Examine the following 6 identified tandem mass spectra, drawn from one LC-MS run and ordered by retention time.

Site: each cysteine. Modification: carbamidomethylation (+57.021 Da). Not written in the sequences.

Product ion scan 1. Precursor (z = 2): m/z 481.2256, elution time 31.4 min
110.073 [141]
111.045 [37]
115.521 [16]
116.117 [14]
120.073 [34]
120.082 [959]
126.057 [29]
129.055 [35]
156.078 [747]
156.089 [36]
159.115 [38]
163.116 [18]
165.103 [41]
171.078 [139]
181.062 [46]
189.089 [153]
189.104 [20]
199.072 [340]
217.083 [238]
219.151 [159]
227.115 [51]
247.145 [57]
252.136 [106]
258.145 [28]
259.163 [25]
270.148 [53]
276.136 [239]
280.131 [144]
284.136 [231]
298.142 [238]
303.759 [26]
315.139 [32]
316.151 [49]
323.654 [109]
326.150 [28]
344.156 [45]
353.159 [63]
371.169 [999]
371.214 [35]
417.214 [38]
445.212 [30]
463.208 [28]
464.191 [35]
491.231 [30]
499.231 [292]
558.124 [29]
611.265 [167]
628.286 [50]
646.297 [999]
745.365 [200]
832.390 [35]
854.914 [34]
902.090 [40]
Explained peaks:
y1 156.08
y2 227.12
y3 284.14
y4 371.17
y5 499.23
y6 646.30
y6++ 323.65
y7 745.37
b2 217.08
b3 316.15
y4-H2O 353.16
y6-H2O 628.29
y6-NH3++ 315.14
b2-H2O 199.07
b3-H2O 298.14
b4-H2O 445.21
a2 189.09
internal VF-CO 219.15
internal VF 247.15
internal FQ 276.14
internal QSGA 344.16
imm. H 110.07
imm. F 120.08
Rank 1: ESVFQSGAH 99%
Precursor error: +6.8 ppm
Share of listed intensity explained: 82%
Bonds covered: 7 of 8
Observed mass: 960.437 Da

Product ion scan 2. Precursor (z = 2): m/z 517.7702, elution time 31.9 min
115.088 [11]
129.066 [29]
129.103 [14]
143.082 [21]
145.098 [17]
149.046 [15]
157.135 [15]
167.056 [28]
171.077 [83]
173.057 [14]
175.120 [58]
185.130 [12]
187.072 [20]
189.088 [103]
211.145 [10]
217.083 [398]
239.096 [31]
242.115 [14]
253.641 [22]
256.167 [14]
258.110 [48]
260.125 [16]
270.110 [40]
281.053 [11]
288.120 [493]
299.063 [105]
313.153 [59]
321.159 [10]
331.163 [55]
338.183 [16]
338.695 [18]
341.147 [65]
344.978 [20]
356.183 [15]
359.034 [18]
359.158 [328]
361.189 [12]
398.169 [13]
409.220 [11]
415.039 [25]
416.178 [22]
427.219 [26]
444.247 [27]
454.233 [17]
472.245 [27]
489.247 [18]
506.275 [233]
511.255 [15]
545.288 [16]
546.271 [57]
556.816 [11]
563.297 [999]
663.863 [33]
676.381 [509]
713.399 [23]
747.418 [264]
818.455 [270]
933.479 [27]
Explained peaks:
y1 175.12
y2 338.18
y3 409.22
y4 506.28
y5 563.30
y6 676.38
y6++ 338.70
y7 747.42
y8 818.46
y9 933.48
b2 217.08
b3 288.12
b4 359.16
b5 472.25
y2-NH3 321.16
y4-NH3 489.25
y5-NH3 546.27
b3-H2O 270.11
b4-H2O 341.15
b5-H2O 454.23
b6-H2O 511.26
a2 189.09
a3 260.13
a4 331.16
a5 444.25
internal AA-CO 115.09
internal AA 143.08
internal AI-CO 157.14
internal AI 185.13
internal DA 187.07
internal AAI 256.17
internal DAA 258.11
Rank 1: TDAAIGPAYR 99%
Precursor error: +6.4 ppm
Share of listed intensity explained: 86%
Bonds covered: 9 of 9
Observed mass: 1033.526 Da

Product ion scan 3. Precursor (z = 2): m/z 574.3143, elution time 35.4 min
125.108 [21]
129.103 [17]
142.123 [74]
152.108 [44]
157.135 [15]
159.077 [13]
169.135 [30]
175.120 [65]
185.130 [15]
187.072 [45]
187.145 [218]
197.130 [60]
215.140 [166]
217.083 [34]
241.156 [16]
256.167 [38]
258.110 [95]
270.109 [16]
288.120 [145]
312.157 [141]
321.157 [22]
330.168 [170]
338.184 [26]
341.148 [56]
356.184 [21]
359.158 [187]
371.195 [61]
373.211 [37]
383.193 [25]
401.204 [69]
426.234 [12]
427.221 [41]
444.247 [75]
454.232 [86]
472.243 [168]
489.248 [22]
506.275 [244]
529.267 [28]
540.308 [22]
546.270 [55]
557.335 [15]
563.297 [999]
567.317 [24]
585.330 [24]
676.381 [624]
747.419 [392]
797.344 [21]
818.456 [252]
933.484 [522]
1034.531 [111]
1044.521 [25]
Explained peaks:
y1 175.12
y2 338.18
y4 506.28
y5 563.30
y6 676.38
y7 747.42
y8 818.46
y9 933.48
y10 1034.53
b2 215.14
b3 330.17
b4 401.20
b5 472.24
b6 585.33
y2-NH3 321.16
y4-NH3 489.25
y5-NH3 546.27
b2-H2O 197.13
b3-H2O 312.16
b4-H2O 383.19
b5-H2O 454.23
b6-H2O 567.32
a2 187.15
a4 373.21
a5 444.25
a6 557.34
internal AI-CO 157.14
internal DA-CO 159.08
internal AI 185.13
internal DA 187.07
internal TD 217.08
internal AAI 256.17
internal DAA 258.11
internal TDA-H2O 270.11
internal TDA 288.12
internal TDAA 359.16
internal DAAI 371.20
Rank 1: LTDAAIGPAYR 99%
Precursor error: +9.3 ppm
Share of listed intensity explained: 92%
Bonds covered: 9 of 10
Observed mass: 1146.614 Da

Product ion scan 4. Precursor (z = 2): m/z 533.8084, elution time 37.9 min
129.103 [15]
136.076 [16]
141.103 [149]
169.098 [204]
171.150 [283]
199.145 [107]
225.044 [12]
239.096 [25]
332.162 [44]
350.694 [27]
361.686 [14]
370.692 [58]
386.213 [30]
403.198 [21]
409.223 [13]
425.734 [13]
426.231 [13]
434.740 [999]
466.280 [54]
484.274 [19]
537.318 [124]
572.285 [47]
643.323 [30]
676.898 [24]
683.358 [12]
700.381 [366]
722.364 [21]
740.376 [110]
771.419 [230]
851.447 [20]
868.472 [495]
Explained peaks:
y3 466.28
y4 537.32
y5 700.38
y5++ 350.69
y6 771.42
y6++ 386.21
y7 868.47
y7++ 434.74
y8++ 484.27
b2 199.15
y1-H2O 129.10
y5-NH3 683.36
y7-NH3 851.45
y7-NH3++ 426.23
a2 171.15
internal PA-CO 141.10
internal PA 169.10
internal PAY 332.16
internal PAYA 403.20
internal PAYAYR 722.36
imm. Y 136.08
Rank 1: VVPAYAYRK 99%
Precursor error: +4.8 ppm
Share of listed intensity explained: 90%
Bonds covered: 6 of 8
Observed mass: 1065.602 Da

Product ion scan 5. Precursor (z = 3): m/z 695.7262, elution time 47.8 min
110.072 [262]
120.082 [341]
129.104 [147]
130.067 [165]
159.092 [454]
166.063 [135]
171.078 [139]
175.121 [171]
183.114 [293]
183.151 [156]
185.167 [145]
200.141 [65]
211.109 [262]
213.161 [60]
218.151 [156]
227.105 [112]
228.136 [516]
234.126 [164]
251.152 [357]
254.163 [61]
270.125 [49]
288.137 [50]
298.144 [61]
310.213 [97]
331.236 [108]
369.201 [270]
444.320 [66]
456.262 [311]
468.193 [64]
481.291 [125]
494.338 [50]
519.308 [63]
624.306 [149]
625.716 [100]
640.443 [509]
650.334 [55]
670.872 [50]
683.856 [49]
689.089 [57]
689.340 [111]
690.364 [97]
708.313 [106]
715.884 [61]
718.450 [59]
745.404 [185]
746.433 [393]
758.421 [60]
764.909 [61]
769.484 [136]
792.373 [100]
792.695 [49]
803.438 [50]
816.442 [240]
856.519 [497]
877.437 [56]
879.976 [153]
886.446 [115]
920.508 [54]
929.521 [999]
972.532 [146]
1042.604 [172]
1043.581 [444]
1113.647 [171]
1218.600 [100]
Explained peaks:
y2 218.15
y3 331.24
y4 444.32
y6 640.44
y7 769.48
y8 856.52
y9 1042.60
y10 1113.65
y17++ 929.52
b2 228.14
b4 481.29
b7 746.43
b9 972.53
y1-H2O 129.10
y14-H2O++ 745.40
y17-H2O++ 920.51
b2-NH3 211.11
b12-NH3++ 650.33
a2 200.14
internal VL-CO 185.17
internal VL 213.16
internal PE 227.11
internal PR 254.16
internal APE 298.14
internal PVL 310.21
internal PVLLA 494.34
internal PRPPA 519.31
imm. W 159.09
Rank 1: LNPRPPAPEAWSEPVLLAK 99%
Precursor error: +7.1 ppm
Share of listed intensity explained: 53%
Bonds covered: 11 of 18
Observed mass: 2084.157 Da

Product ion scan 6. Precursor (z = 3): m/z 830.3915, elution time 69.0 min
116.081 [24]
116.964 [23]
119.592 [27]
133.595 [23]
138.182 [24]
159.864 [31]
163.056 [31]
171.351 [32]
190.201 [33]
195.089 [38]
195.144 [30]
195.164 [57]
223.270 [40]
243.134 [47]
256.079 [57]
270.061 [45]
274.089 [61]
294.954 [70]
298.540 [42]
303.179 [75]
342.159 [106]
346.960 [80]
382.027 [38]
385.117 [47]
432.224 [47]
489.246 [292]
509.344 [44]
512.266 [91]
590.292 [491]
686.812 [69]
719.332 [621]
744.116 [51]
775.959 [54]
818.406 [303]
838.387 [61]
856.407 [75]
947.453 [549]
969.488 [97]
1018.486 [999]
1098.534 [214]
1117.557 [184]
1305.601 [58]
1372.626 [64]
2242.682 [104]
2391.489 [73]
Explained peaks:
y2 303.18
y3 432.22
y4 489.25
y5 590.29
y6 719.33
y7 818.41
y8 947.45
y9 1018.49
y10 1117.56
b11++ 686.81
internal LE 243.13
Rank 1: (carb)-HFVAQDTLECQVAEVETGEQR 90%
Precursor error: +9.6 ppm
Share of listed intensity explained: 65%
Bonds covered: 9 of 20
Observed mass: 2488.153 Da

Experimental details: Origin (species): Homo sapiens. Fragment ions were generated by HCD.